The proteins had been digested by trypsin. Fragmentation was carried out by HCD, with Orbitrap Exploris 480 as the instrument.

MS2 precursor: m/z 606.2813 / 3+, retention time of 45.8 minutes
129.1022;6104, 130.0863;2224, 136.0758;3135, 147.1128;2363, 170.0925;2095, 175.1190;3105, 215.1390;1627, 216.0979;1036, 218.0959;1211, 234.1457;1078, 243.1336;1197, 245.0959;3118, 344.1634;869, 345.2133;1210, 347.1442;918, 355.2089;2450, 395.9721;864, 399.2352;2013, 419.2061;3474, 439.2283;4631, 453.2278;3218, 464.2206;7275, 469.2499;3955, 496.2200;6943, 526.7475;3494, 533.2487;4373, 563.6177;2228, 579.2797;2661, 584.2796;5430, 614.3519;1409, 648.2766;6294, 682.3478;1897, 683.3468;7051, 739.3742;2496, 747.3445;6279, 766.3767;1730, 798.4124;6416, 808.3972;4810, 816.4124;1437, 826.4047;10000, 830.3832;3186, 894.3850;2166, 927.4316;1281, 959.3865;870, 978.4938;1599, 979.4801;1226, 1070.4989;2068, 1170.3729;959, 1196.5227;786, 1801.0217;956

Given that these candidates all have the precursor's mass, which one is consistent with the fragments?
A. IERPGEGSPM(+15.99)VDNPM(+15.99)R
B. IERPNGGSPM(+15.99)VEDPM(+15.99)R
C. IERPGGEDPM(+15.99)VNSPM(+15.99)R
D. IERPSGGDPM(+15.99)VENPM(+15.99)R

Option A, IERPGEGSPM(+15.99)VDNPM(+15.99)R. Matched b and y ions per candidate: 13 for A, 4 for B, 5 for C and 5 for D.

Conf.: confident, 99%
Fragment assignments: 175.1190 is y(1) | 215.1390 is a(2) | 243.1336 is b(2) | 245.0959 is internal PM(+15.99) | 344.1634 is internal PM(+15.99)V | 355.2089 is y(3)-CH4SO | 399.2352 is b(3) | 419.2061 is y(3) | 453.2278 is b(9)-H2O^2 | 464.2206 is y(8)-CH4SO^2 | 469.2499 is y(4)-CH4SO | 496.2200 is y(8)^2 | 526.7475 is b(10)-H2O^2 | 533.2487 is y(4) | 584.2796 is y(5)-CH4SO | 648.2766 is y(5) | 682.3478 is b(6) | 683.3468 is y(6)-CH4SO | 739.3742 is b(7) | 747.3445 is y(6) | 798.4124 is a(8) | 808.3972 is b(8)-H2O | 826.4047 is b(8) | 830.3832 is y(7)-CH4SO | 894.3850 is y(7) | 927.4316 is y(8)-CH4SO | 1070.4989 is b(10)